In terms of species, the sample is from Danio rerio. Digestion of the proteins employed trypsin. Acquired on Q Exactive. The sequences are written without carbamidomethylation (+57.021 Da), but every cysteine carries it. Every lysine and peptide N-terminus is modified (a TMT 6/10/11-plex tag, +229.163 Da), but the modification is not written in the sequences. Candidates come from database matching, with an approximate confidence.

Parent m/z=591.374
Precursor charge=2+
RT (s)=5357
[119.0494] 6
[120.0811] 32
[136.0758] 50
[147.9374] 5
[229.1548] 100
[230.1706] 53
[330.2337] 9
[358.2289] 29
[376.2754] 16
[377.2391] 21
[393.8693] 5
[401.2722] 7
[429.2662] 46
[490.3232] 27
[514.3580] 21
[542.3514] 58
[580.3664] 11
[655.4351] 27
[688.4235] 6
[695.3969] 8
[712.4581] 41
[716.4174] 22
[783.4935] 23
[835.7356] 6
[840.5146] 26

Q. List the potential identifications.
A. QALLGAGLPL (0.99)

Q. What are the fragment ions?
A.
229.15 y(2)
230.17 intact tag
330.23 a(1)
358.23 b(1)
401.27 a(2)
429.27 b(2)
514.36 a(3)
542.35 b(3)
655.44 b(4)
712.46 b(5)
783.49 b(6)
840.51 b(7)

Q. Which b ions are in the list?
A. b1, b2, b3, b4, b5, b6 and b7.

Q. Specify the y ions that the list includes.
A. y2.

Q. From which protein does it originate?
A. Acetyl-CoA acetyltransferase, mitochondrial (acat1, Q6AZA0), residues 99 to 108.

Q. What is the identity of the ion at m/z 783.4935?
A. That's b(6) at m/z 783.4935, in other words the first 6 residues (QALLGA), charge 1+.